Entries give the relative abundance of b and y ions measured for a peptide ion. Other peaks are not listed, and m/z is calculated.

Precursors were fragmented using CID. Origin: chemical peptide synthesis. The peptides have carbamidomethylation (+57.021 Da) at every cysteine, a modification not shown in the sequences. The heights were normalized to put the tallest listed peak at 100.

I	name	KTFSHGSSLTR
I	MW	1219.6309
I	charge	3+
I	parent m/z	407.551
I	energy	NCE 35
Ion m/z            Relative intensity Annotation
========================================================
230.150            2                  b2
276.167            2                  y2
301.158            12                 b5^2
329.669            5                  b6^2
373.185            5                  b7^2
379.201            5                  y7^2
389.251            3                  y3
422.717            5                  y8^2
473.243            3                  b9^2
476.283            8                  y4
496.251            14                 y9^2
546.775            100                y10^2
563.315            6                  y5
620.336            18                 y6
//

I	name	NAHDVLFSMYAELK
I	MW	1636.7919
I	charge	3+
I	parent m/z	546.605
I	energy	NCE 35
Ion m/z            Relative intensity Annotation
========================================================
260.197            14                 y2
312.174            15                 y5^2
325.666            7                  b6^2
377.694            13                 y6^2
389.239            12                 y3
399.201            30                 b7^2
421.210            47                 y7^2
442.717            35                 b8^2
460.277            37                 y4
494.744            43                 y8^2
508.237            27                 b9^2
537.242            29                 b5
589.769            31                 b10^2
623.340            100                y5
625.287            25                 b11^2
650.326            43                 b6
689.808            12                 b12^2
726.863            2                  y12^2
746.350            23                 b13^2
754.380            30                 y6
762.382            2                  y13^2
797.394            30                 b7
841.412            44                 y7
884.426            14                 b8
988.481            9                  y8
1015.467           5                  b9
//

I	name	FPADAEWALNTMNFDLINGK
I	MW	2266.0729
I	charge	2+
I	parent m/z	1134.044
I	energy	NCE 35
Ion m/z            Relative intensity Annotation
========================================================
318.177            2                  y3
431.193            22                 b4
502.230            8                  b5
544.345            24                 y5
631.272            18                 b6
659.372            16                 y6
690.353            2                  y12^2
806.441            15                 y7
817.352            21                 b7
883.433            2                  y15^2
888.389            25                 b8
920.484            40                 y8
976.465            3                  y17^2
1001.473           37                 b9
1011.983           3                  y18^2
1051.524           53                 y9
1060.510           12                 y19^2
1115.516           20                 b10
1152.572           36                 y10
1216.563           8                  b11
1266.615           100                y11
1347.604           8                  b12
1379.699           77                 y12
1450.736           70                 y13
1461.647           8                  b13
1608.715           7                  b14
1636.815           38                 y14
1723.742           11                 b15
1765.858           12                 y15
1836.826           16                 b16
1949.910           9                  b17
1951.922           7                  y17
//

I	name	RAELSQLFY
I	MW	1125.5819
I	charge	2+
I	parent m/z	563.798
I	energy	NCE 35
Ion m/z            Relative intensity Annotation
========================================================
182.081            11                 y1
329.150            28                 y2
357.188            1                  b3
399.727            25                 b7^2
442.234            4                  y3
470.272            4                  b4
473.261            100                b8^2
557.304            2                  b5
657.324            2                  y5
685.363            12                 b6
798.447            58                 b7
945.515            35                 b8
//

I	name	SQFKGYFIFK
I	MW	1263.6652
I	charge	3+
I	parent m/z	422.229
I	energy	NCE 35
Ion m/z            Relative intensity Annotation
========================================================
147.113            1                  y1
204.136            1                  y3^2
216.098            28                 b2
277.670            9                  y4^2
294.181            9                  y2
356.177            3                  b6^2
359.202            3                  y5^2
363.166            1                  b3
387.713            7                  y6^2
407.265            24                 y3
429.711            4                  b7^2
451.760            6                  y7^2
525.295            100                y8^2
554.334            16                 y4
589.324            4                  y9^2
711.346            6                  b6
774.419            9                  y6
858.414            3                  b7
//

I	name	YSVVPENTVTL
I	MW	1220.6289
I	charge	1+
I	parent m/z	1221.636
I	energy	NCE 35
Ion m/z            Relative intensity Annotation
========================================================
546.292            2                  b5
675.335            3                  b6
676.351            2                  y6
773.404            100                y7
789.378            2                  b7
872.472            20                 y8
890.425            10                 b8
971.541            39                 y9
989.494            34                 b9
1090.542           24                 b10
//

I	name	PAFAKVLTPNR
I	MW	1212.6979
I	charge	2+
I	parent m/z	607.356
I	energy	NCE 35
Ion m/z            Relative intensity Annotation
========================================================
175.119            1                  y1
316.166            26                 b3
386.215            28                 y3
387.203            35                 b4
414.753            6                  b8^2
449.777            3                  y8^2
487.262            50                 y4
515.298            31                 b5
520.300            1                  b10^2
523.311            37                 y9^2
558.830            9                  y10^2
600.346            72                 y5
614.366            9                  b6
699.415            100                y6
727.450            35                 b7
827.510            42                 y7
828.498            34                 b8
898.547            22                 y8
1039.594           4                  b10
1045.615           7                  y9
//

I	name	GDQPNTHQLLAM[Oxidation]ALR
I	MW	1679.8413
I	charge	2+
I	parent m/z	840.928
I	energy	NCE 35
Ion m/z            Relative intensity Annotation
========================================================
359.240            4                  y3
506.276            8                  y4
577.313            25                 y5
690.397            100                y6
750.317            17                 b7
754.904            83                 y13^2
803.481            21                 y7
812.417            8                  y14^2
878.375            12                 b8
931.539            29                 y8
991.459            12                 b9
1068.598           25                 y9
1104.543           21                 b10
1169.646           8                  y10
1175.580           8                  b11
1283.689           4                  y11
1322.616           4                  b12
1380.742           8                  y12
1506.737           8                  b14
//

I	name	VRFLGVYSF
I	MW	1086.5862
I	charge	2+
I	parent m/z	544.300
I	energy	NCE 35
Ion m/z            Relative intensity Annotation
========================================================
166.086            11                 y1
253.118            32                 y2
256.177            2                  b2
403.245            3                  b3
416.182            59                 y3
418.245            4                  b7^2
461.761            27                 b8^2
515.250            2                  y4
516.329            15                 b4
572.271            6                  y5
573.351            5                  b5
672.419            100                b6
685.356            2                  y6
832.424            5                  y7
835.482            57                 b7
922.515            29                 b8
//

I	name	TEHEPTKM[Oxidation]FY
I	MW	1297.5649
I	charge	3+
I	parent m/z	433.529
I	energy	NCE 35
Ion m/z            Relative intensity Annotation
========================================================
182.081            31                 y1
231.098            4                  b2
249.103            3                  b4^2
297.630            1                  b5^2
329.150            4                  y2
348.153            10                 b6^2
368.156            3                  b3
401.694            13                 y6^2
412.201            100                b7^2
476.185            3                  y3
485.719            6                  b8^2
497.199            8                  b4
534.745            8                  y8^2
559.253            79                 b9^2
599.266            6                  y9^2
604.280            6                  y4
695.299            8                  b6
802.380            1                  y6
823.394            2                  b7
//